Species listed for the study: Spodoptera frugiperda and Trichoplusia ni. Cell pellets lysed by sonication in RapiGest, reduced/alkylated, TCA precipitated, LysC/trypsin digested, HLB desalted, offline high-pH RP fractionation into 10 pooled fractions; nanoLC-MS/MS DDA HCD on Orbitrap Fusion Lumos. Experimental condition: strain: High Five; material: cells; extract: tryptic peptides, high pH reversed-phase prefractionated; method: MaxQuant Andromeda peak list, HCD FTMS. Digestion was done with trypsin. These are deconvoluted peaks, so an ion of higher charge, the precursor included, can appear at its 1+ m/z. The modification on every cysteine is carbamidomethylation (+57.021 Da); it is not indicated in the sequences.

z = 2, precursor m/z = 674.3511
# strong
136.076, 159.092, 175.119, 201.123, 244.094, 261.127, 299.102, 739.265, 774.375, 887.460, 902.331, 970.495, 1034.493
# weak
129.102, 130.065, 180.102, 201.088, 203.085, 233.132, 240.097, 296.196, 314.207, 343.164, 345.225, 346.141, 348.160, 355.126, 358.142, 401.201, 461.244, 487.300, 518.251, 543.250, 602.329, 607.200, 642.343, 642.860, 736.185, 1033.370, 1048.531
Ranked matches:
- LSIM[Oxidation]LGDDGLAAR (very strong)
Monoisotopic mass: 1346.6864 Da | Precursor error: +0.9 ppm | Share of listed intensity explained: 59% | Bond coverage: 7 of 12 | Precursor neutral mass: 1346.688 Da
Fragment assignments: {"y8": 774.38, "y9": 887.46, "y10": 1034.49, "y10-CH4SO": 970.50, "y1": 175.12, "int IM[Oxidation]": 261.13, "b2": 201.12, "y5": 487.30, "y6": 602.33, "int IM[Oxidation]-CO": 233.13, "b3": 314.21, "int SIM[Oxidation]": 348.16, "b4": 461.24, "b3-H2O": 296.20}